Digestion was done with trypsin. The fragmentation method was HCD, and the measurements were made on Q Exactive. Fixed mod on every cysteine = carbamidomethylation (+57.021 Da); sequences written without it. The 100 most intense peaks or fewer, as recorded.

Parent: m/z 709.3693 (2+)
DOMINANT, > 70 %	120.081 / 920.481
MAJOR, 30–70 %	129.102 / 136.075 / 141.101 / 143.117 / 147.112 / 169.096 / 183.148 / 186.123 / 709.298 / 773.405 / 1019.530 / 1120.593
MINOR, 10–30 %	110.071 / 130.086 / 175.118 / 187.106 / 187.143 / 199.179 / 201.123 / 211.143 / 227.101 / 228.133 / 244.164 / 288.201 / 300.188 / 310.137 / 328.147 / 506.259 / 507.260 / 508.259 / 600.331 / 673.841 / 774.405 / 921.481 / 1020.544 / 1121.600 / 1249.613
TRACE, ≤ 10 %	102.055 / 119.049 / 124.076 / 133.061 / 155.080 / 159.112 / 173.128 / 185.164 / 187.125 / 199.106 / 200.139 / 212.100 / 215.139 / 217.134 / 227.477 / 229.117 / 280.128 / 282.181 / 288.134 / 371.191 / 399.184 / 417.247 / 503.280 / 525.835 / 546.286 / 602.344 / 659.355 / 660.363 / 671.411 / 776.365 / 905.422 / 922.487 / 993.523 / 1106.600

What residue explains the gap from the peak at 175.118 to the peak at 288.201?
A residue mass of 113.084, that of leucine or isoleucine (L/I), matches the observed gap of 113.083.

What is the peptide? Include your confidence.
1) APETVFNLEELR | 0.99

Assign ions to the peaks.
[(102.06, "imm(E)"), (120.08, "imm(F)"), (141.10, "a2"), (169.10, "b2"), (175.12, "y1"), (280.13, "b3-H2O"), (288.20, "y2"), (310.14, "int PET-H2O"), (328.15, "int PET"), (371.19, "a4"), (399.18, "b4"), (417.25, "y3"), (546.29, "y4"), (673.84, "y11^2"), (773.41, "y6"), (774.41, "y6 isotope"), (920.48, "y7"), (921.48, "y7 isotope"), (922.49, "y7 2nd isotope"), (1019.53, "y8"), (1120.59, "y9"), (1121.60, "y9 isotope"), (1249.61, "y10")]

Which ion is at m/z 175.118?
It is y1 at m/z 175.118: the last residue (R), charge 1+.